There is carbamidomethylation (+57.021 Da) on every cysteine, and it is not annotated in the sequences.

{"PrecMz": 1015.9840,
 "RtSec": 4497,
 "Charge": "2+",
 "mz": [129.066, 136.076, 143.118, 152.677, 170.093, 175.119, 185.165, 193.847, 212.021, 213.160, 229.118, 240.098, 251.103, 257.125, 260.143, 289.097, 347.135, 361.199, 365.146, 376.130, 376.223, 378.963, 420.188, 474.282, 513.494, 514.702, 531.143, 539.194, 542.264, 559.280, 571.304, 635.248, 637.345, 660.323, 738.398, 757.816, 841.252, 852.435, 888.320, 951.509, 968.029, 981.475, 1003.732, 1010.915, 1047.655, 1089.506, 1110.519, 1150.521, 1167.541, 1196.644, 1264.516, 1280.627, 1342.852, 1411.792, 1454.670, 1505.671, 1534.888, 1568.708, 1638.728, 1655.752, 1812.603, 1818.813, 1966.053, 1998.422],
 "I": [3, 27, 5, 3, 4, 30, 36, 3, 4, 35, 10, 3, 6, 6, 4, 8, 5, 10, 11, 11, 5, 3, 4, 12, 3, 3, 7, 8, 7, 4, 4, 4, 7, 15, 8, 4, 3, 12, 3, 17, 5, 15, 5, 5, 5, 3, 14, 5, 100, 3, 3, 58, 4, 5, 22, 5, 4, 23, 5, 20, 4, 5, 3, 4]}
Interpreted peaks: y1+ (175.12); y2+ (361.20); y3+ (474.28); y4+ (637.35); y5+ (738.40); y6+ (852.44); y7+ (981.48); y8+ (1110.52); y9+ (1167.54); y10+ (1280.63); y9-NH3+ (1150.52); YS internal (251.10); YSN-H2O internal (347.14); YSN internal (365.15); imm. Y (136.08)
Hits: {"[Carbamyl]-VLYSNMLGEENTYLWR": "99%"}
Calculated mass: 2029.9568 Da; Error: -1.6 ppm; Bonds covered: 10 of 15; Organism: Homo sapiens

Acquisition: The sample under study is from Homo sapiens. The sample was digested using trypsin. Peptide fragmentation: HCD.